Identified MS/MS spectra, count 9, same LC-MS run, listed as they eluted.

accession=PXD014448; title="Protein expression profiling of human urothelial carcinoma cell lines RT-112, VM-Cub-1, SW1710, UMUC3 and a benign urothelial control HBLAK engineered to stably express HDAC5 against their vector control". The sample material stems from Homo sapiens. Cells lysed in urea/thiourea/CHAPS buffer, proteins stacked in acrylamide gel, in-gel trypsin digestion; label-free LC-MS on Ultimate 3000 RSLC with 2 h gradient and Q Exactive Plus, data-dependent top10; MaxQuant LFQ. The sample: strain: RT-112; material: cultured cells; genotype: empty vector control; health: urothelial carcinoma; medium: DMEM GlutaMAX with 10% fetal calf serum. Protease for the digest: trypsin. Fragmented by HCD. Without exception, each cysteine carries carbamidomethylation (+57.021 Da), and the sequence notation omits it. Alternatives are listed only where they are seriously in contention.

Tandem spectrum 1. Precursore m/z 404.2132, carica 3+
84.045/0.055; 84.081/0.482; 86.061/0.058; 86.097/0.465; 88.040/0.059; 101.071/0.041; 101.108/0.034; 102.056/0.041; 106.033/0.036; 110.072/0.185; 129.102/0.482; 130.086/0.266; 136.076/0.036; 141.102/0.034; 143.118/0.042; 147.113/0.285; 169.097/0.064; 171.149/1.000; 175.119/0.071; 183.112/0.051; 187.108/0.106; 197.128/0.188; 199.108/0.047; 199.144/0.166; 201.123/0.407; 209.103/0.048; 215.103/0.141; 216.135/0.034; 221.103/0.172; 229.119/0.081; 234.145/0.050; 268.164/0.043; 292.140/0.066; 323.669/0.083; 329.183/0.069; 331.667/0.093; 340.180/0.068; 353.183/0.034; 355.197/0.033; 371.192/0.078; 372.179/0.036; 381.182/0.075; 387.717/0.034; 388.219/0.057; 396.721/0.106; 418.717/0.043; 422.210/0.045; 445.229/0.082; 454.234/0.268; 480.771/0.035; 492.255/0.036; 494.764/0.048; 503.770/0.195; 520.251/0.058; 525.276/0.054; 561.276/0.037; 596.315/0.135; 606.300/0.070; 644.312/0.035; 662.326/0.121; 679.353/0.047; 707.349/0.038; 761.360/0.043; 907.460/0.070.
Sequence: RFSISLACEK (confidence 0.90)
Precursor mass error: +0.1 ppm; Explained intensity: 35%; Stretches of unproven order: R1-F2, S3-I4, S5-A7, C8-E9
Matched peaks:
147.113: y1
707.349: y6
907.460: y8
454.234: y8(2+)
388.219: b7(2+)
129.102: y1-18
130.086: y1-17
445.229: y8-18(2+)
84.045: Imm-E-18
84.081: Imm-K-17
86.097: Imm-L/I
101.108: Imm-K
102.056: Imm-E

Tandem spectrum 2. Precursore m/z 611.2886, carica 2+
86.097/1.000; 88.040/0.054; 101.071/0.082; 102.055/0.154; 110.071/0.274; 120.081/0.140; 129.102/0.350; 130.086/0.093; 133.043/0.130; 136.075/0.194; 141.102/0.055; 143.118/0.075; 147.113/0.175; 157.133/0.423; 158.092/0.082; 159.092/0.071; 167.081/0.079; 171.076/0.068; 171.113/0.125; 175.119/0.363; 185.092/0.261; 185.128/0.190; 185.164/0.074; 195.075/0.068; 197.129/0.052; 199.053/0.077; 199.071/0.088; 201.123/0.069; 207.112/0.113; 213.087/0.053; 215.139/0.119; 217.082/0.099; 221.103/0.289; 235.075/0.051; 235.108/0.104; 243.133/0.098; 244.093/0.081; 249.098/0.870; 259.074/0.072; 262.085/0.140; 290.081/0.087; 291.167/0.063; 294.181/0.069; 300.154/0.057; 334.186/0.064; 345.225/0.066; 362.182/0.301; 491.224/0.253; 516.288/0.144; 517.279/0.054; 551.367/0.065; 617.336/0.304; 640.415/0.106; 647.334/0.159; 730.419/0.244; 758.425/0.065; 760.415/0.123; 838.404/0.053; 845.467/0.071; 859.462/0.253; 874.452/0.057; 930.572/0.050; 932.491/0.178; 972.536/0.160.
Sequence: CESSGWQVIR (confidence 0.90)
Precursor mass error: +1.5 ppm; Explained intensity: 24%; Stretches of unproven order: C1-E2, G5-I9
Matched peaks:
175.119: y1
758.425: y6
845.467: y7
932.491: y8
290.081: b2
158.092: y1-17
133.043: a1
262.085: a2
86.097: Imm-L/I
101.071: Imm-Q
102.055: Imm-E
159.092: Imm-W

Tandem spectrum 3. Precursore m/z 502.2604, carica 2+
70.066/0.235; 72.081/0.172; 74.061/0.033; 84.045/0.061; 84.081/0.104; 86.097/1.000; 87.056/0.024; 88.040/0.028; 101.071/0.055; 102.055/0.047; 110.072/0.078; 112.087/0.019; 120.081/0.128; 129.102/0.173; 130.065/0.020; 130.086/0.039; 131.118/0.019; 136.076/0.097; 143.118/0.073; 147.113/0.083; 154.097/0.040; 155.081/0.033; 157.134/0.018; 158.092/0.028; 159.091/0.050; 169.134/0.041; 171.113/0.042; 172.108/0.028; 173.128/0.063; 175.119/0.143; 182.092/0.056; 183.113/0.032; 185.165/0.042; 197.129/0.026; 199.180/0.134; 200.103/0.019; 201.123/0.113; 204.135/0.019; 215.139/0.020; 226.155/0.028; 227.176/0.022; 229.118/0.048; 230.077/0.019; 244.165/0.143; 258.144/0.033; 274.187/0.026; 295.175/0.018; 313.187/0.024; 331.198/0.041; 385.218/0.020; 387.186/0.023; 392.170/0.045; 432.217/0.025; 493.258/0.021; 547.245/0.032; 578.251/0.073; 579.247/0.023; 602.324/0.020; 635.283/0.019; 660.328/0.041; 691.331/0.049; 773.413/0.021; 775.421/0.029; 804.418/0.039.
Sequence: QALLWGCR (confidence 0.99)
Precursor mass error: -0.7 ppm; Explained intensity: 40%; Stretches of unproven order: Q1-A2, G6-C7
Matched peaks:
175.119: y1
392.170: y3
578.251: y4
691.331: y5
804.418: y6
200.103: b2
313.187: b3
158.092: y1-17
182.092: b2-18
295.175: b3-18
101.071: a1
172.108: a2
493.258: p-18(2+)
84.045: Imm-Q-17
86.097: Imm-L/I
112.087: Imm-R-17
159.091: Imm-W

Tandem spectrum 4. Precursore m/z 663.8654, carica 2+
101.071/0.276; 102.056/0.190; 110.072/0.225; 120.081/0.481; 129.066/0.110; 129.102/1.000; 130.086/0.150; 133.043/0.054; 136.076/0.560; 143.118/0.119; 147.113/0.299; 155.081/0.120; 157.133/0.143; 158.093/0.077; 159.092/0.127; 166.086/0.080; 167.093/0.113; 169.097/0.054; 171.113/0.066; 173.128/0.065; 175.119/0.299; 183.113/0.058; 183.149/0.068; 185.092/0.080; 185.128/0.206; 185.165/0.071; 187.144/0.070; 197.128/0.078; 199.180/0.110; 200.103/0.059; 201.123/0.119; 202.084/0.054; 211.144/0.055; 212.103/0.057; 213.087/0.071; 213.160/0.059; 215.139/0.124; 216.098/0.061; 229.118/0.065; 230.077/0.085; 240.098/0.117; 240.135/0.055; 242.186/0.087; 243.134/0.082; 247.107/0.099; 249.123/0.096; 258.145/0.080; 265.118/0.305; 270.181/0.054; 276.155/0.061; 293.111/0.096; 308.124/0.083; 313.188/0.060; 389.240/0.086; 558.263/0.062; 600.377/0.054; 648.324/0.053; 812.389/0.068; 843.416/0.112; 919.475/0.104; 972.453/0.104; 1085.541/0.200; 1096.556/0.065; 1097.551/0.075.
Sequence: LKLEWVYGYR (confidence 0.98)
Precursor mass error: +2.3 ppm; Explained intensity: 22%; Stretches of unproven order: L1-K2, W5-V6, Y7-Y9
Matched peaks:
175.119: y1
558.263: y4
843.416: y6
972.453: y7
1085.541: y8
242.186: b2
158.093: y1-17
102.056: Imm-E
136.076: Imm-Y
159.092: Imm-W

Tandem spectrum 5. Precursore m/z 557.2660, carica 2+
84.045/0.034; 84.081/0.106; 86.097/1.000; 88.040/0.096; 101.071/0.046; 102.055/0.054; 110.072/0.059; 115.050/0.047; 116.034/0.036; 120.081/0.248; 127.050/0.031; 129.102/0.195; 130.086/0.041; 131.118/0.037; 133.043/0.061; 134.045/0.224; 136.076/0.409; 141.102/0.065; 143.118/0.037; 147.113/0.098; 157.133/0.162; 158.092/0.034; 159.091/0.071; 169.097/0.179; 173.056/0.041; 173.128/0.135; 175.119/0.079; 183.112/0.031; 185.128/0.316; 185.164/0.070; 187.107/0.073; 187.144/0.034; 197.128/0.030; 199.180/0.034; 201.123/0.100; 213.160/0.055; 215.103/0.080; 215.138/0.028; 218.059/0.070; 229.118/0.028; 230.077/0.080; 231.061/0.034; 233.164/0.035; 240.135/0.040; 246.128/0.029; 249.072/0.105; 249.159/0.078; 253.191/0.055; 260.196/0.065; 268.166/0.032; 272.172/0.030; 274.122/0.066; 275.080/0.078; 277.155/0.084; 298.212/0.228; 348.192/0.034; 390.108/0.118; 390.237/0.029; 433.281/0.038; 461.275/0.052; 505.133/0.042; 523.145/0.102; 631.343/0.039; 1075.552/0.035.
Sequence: SIECYSINK (confidence 0.90)
Precursor mass error: +0.2 ppm; Explained intensity: 38%; Stretches of unproven order: S1-I2, E3-Y5, S6-N8
Matched peaks:
147.113: y1
461.275: y4
201.123: b2
129.102: y1-18
130.086: y1-17
183.112: b2-18
173.128: a2
84.045: Imm-E-18
84.081: Imm-K-17
86.097: Imm-L/I
102.055: Imm-E
133.043: Imm-C(cam)
136.076: Imm-Y

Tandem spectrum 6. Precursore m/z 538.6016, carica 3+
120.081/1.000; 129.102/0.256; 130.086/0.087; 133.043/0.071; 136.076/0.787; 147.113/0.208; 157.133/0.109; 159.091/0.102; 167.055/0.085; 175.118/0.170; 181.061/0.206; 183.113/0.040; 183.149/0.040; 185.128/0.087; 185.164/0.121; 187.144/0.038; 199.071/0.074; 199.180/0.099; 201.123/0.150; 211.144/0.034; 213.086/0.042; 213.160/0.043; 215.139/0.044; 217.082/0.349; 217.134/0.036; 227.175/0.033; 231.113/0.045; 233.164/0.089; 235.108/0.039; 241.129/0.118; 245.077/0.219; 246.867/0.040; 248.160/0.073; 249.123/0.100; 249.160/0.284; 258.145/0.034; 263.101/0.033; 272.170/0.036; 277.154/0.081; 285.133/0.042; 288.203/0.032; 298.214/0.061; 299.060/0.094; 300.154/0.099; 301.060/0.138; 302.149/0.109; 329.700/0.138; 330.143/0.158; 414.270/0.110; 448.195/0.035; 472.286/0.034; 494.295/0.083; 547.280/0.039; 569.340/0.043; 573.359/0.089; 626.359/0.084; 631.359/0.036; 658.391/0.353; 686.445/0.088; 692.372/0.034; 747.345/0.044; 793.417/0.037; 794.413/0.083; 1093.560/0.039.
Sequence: DEYLADLYHFVTK (confidence 0.99)
Precursor mass error: +3.5 ppm; Explained intensity: 45%; Stretches of unproven order: D1-E2, Y3-L4, A5-L7, F10-V11
Matched peaks:
147.113: y1
248.160: y2
494.295: y4
631.359: y5
794.413: y6
1093.560: y9
547.280: y9(2+)
245.077: b2
129.102: y1-18
130.086: y1-17
217.082: a2
300.154: int LAD
448.195: int YHF
120.081: Imm-F
136.076: Imm-Y

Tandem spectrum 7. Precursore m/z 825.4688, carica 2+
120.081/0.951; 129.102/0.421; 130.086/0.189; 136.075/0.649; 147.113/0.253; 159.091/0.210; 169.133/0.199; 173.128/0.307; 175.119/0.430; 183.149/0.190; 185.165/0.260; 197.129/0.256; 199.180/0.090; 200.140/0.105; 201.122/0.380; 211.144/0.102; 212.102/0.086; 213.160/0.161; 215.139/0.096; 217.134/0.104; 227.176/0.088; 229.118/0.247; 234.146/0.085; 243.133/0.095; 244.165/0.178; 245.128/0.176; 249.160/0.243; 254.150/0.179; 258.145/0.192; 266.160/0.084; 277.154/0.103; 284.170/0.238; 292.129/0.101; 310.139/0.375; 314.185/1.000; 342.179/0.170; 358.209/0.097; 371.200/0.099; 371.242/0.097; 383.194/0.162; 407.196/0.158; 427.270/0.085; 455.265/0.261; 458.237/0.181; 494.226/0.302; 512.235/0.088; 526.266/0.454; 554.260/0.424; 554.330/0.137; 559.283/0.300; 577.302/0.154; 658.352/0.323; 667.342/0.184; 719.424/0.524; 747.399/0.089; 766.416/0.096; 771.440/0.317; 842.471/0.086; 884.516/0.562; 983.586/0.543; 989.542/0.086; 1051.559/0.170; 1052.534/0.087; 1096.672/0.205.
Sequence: (pyro)-QTPPFLVLLVTSSHK (confidence 0.99)
Precursor mass error: +2.5 ppm; Explained intensity: 50%; Stretches of unproven order: Q1-T2
Matched peaks:
147.113: y1
284.170: y2
371.200: y3
458.237: y4
559.283: y5
658.352: y6
771.440: y7
884.516: y8
983.586: y9
1096.672: y10
719.424: y13(2+)
310.139: b3
407.196: b4
554.260: b5
667.342: b6
766.416: b7
129.102: y1-18
130.086: y1-17
266.160: y2-18
292.129: b3-18
526.266: a5
342.179: int PPF
358.209: int PFL
455.265: int PPFL
554.330: int PPFLV
120.081: Imm-F

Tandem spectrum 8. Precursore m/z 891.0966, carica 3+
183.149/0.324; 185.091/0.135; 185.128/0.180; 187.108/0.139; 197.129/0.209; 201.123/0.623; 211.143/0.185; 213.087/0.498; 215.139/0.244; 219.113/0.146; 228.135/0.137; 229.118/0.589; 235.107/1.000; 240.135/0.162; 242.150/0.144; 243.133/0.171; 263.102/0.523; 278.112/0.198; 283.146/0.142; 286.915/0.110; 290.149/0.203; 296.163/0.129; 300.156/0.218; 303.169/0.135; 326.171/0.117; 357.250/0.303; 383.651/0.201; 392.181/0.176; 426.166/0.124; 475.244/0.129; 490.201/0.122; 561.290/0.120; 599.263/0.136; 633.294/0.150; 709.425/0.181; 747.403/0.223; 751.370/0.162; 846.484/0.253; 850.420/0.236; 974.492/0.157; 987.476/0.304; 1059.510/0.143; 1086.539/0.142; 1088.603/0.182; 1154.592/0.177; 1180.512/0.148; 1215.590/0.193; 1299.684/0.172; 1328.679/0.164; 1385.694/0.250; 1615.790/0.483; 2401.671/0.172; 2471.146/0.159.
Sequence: DFYDLAAFITEGLEVHFVEHYR (confidence 0.90)
Precursor mass error: -2.8 ppm; Explained intensity: 34%; Stretches of unproven order: D1-F2, D4-I9, T10-E11, F17-E19, H20-R22
Matched peaks:
475.244: y3
850.420: y6
987.476: y7
1086.539: y8
1215.590: y9
1328.679: y10
1385.694: y11
1615.790: y13
263.102: b2
426.166: b3
235.107: a2
290.149: int AAF
300.156: int DLA
392.181: int YDL

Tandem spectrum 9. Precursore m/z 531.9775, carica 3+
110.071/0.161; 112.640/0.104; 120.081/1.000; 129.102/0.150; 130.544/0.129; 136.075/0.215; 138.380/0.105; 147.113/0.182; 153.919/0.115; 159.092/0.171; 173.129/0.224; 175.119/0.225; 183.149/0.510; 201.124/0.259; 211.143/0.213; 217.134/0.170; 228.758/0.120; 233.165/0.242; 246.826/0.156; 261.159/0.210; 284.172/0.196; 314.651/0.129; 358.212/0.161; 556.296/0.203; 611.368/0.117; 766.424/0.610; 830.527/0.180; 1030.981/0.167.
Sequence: LFLPFPLPLFAYR (confidence 0.90)
Precursor mass error: -0.8 ppm; Explained intensity: 56%; Stretches of unproven order: L1-F2, L3-L7, P8-L9, F10-Y12
Matched peaks:
175.119: y1
556.296: y4
766.424: y6
261.159: b2
233.165: a2
183.149: int LP-28
211.143: int LP
358.212: int FLP
120.081: Imm-F
136.075: Imm-Y